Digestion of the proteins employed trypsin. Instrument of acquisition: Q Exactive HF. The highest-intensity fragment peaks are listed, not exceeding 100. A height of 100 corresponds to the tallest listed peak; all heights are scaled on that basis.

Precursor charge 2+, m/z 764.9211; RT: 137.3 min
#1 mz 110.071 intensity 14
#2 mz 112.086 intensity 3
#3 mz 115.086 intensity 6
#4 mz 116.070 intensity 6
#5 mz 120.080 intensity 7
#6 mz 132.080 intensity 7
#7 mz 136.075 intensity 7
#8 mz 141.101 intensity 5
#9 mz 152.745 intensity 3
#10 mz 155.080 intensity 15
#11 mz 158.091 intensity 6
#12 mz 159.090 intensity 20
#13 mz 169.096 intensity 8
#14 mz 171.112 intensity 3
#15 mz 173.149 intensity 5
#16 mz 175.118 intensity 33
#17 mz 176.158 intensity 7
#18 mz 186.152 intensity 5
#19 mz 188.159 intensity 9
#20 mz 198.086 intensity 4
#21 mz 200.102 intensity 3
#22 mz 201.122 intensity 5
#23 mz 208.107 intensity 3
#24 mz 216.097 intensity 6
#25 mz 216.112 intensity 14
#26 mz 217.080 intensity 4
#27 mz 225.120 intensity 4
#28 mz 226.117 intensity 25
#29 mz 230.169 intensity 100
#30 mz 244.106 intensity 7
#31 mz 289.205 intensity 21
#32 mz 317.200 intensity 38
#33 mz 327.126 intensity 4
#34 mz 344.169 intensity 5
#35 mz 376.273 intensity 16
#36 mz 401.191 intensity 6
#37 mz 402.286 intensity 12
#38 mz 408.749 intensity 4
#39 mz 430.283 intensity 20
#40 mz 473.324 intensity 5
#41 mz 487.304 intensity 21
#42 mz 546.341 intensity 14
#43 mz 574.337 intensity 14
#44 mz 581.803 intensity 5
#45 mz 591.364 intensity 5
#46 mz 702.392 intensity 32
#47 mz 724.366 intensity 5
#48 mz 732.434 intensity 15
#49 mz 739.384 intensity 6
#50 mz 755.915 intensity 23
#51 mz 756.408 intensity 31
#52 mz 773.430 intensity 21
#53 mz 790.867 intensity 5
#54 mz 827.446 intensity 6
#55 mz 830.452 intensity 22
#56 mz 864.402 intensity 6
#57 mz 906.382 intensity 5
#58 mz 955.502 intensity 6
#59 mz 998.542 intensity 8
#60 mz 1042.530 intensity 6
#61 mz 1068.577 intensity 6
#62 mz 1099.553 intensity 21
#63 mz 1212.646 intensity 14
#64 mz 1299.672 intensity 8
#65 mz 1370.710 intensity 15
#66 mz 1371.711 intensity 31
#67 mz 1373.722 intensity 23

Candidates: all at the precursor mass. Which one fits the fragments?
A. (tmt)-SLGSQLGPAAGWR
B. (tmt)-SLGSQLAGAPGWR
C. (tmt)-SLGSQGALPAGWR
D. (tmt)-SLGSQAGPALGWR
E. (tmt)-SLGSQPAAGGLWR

Best fit: D

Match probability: 0.99
Fragment annotation: 112.086 -> imm. R-NH3, 141.101 -> PA-CO internal, 155.080 -> GP internal, 158.091 -> y_1-NH3, 159.090 -> imm. W, 169.096 -> PA internal, 171.112 -> LG internal, 175.118 -> y_1, 198.086 -> SQ-H2O internal, 200.102 -> QA internal, 216.097 -> SQ internal, 216.112 -> GW-CO internal, 226.117 -> AGP internal, 230.169 -> intact tag, 244.106 -> GW internal, 289.205 -> a_1, 317.200 -> b_1, 344.169 -> y_2-NH3, 401.191 -> y_3-NH3, 402.286 -> a_2, 430.283 -> b_2, 487.304 -> b_3, 546.341 -> a_4, 574.337 -> b_4, 702.392 -> b_5, 739.384 -> y_7-NH3, 755.915 -> precursor-H2O++, 756.408 -> y_7, 773.430 -> b_6, 827.446 -> y_8, 830.452 -> b_7, 955.502 -> y_9, 998.542 -> b_9, 1042.530 -> y_10, 1099.553 -> y_11, 1212.646 -> y_12